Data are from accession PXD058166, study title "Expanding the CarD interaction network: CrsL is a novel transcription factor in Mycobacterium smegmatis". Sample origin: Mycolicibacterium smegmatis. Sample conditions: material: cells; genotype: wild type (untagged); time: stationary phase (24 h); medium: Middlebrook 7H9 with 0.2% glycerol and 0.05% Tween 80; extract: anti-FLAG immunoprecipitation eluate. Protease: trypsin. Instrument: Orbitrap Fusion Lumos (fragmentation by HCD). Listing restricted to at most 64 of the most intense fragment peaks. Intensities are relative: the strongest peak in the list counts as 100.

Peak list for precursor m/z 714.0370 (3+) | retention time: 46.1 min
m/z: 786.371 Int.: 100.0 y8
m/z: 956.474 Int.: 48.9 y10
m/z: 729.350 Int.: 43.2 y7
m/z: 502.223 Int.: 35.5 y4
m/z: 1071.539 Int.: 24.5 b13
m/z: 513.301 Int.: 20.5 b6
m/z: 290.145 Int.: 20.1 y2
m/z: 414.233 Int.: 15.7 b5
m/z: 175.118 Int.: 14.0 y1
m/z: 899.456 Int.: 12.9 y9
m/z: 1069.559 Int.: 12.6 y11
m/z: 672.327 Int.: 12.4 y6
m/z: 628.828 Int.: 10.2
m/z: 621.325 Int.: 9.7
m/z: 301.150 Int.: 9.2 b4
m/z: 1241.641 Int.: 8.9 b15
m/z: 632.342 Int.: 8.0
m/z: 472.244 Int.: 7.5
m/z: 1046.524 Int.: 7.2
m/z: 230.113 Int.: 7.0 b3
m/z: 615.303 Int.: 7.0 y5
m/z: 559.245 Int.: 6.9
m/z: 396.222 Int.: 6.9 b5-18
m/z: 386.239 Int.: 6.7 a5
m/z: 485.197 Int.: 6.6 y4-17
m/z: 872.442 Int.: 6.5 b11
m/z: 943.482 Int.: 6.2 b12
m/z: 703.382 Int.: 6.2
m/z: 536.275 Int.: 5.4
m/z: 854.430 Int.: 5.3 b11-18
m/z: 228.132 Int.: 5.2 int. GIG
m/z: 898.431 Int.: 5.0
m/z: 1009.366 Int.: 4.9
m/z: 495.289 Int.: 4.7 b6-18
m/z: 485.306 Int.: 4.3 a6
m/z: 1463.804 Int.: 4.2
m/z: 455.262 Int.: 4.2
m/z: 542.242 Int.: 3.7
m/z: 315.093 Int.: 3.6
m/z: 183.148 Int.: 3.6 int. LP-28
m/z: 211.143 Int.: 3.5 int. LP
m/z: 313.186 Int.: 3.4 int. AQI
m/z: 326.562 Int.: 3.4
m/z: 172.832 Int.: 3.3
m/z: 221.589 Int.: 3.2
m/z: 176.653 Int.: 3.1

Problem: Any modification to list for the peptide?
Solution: Nope.

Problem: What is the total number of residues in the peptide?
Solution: It has 24 residues.

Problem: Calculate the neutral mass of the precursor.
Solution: Applying (m/z − 1.00728) × 3 yields 2139.089 Da.

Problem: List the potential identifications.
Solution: TGAALVGGSSAAQIGIGGGLPDDR
Est. probability: 0.99

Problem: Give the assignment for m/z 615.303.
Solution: The ion y5 gives the peak at m/z 615.303; it corresponds to the last 5 residues (LPDDR), charge 1+.

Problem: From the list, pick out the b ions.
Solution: b3, b4, b5, b6, b11, b12, b13 and b15.

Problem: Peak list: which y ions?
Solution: y1, y2, y4, y5, y6, y7, y8, y9, y10 and y11.